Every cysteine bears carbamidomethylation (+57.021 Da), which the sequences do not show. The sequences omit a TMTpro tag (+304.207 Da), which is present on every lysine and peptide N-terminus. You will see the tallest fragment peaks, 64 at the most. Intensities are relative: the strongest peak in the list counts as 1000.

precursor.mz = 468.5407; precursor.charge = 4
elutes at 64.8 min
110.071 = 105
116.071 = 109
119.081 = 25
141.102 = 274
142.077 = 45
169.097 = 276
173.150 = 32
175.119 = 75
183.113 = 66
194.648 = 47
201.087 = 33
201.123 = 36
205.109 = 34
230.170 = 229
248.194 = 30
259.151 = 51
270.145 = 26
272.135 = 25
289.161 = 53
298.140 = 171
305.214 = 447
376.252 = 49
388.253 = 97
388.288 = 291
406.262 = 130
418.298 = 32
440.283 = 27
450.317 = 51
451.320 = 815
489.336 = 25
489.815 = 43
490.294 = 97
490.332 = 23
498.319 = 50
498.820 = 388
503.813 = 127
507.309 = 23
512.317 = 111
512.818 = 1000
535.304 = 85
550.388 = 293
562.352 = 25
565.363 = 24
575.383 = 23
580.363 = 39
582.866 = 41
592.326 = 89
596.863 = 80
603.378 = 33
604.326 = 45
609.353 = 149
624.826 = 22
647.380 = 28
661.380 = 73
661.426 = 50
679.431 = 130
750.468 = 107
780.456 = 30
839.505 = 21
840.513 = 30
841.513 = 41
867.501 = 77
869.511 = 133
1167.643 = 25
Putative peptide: TEGKPAEVK, probability 99%
Modifications: only the fixed ones; Mass error: -0.5 ppm; Bond coverage: 8 of 8; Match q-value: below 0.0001; From protein: Microtubule-associated protein 4 (MAP4, P27816); Neutral mass: 1870.134 Da
Identified fragments:
int PA-CO 141.102
int PA 169.097
int AE 201.087
int PAE 298.140
intact tag 305.214
b1 406.262
y1 451.320
int GK 490.332
b4-H2O^2 503.813
a2 507.309
b4^2 512.818
b2 535.304
y2 550.388
b3 592.326
b6^2 596.863
b7^2 661.380
y3-H2O 661.426
y3 679.431
y4 750.468

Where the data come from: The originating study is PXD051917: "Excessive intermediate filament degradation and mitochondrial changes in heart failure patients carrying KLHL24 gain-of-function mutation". Species: Homo sapiens. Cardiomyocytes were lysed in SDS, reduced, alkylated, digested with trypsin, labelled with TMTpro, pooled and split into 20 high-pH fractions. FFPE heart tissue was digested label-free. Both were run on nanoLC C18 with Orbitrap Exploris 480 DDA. The proteins were cleaved with trypsin. Tandem mass spectra were obtained on Orbitrap Exploris 480 by means of HCD fragmentation.